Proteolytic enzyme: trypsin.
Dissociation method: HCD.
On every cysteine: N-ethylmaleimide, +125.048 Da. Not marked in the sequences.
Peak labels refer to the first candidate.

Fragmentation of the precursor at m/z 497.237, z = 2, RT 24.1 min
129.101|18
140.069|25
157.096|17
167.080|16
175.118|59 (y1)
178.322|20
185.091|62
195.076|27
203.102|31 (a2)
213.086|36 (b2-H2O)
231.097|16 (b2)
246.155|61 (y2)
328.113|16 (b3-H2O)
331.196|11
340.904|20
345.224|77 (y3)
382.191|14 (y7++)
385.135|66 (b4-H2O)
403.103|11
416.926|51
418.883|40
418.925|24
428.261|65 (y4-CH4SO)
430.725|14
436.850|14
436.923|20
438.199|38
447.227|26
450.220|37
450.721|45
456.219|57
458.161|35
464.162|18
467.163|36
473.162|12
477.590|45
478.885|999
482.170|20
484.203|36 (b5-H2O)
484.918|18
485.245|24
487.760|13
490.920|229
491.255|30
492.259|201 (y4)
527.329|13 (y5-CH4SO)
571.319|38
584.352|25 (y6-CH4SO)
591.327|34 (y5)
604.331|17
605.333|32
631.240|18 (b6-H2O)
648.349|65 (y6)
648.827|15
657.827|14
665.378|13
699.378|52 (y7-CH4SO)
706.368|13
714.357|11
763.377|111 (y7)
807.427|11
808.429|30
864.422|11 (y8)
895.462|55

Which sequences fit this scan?
ETDGVM[Oxidation]VAR
ID confidence: 0.99
Next best: none found

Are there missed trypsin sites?
Missed cleavages: none.

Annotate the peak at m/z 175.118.
The m/z 175.118 peak is y1, meaning the last residue (R), charge 1+.

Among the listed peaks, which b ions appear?
b2.

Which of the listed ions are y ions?
y1, y2, y3, y4, y5, y6, y7 and y8.